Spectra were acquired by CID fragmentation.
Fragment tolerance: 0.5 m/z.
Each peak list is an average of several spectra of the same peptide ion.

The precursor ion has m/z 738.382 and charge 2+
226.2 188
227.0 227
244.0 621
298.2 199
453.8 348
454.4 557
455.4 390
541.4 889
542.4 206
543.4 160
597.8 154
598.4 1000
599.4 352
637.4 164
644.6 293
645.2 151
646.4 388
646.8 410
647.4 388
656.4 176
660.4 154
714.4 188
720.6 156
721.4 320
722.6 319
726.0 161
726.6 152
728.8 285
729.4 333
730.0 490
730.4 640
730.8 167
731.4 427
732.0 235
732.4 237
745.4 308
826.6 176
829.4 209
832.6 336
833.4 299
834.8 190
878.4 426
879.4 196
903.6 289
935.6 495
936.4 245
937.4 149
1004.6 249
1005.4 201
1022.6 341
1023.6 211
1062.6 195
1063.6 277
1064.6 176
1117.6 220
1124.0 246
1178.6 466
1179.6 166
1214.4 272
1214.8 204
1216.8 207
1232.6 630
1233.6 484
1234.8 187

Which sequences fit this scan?
ALLDC(cam)ASFGSPLPK
Estimated confidence: confident, 99%

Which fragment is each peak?
mz,ion
598.4,y6
541.4,y5
1232.6,b12
244.0,y2
454.4,y4
935.6,b9
1233.6,b12 M+1
1178.6,y11
878.4,b8
646.8,y12++
599.4,y6 M+1
1022.6,b10
832.6,y8
729.4,precursor-H2O++
745.4,y7
644.6,b6
903.6,y9
1063.6,y10
1004.6,b10-H2O
936.4,b9 M+1
1023.6,b10 M+1
542.4,y5 M+1
1005.4,b10-H2O M+1
298.2,b3
879.4,b8 M+1
226.2,y2-H2O
1064.6,y10 M+1
1179.6,y11 M+1

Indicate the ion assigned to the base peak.
The peak at m/z 598.4 is assigned to y6, which represents the last 6 residues (GSPLPK), charge 1+.

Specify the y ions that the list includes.
y2, y4, y5, y6, y7, y8, y9, y10, y11 and y12.

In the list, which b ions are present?
b3, b6, b8, b9, b10 and b12.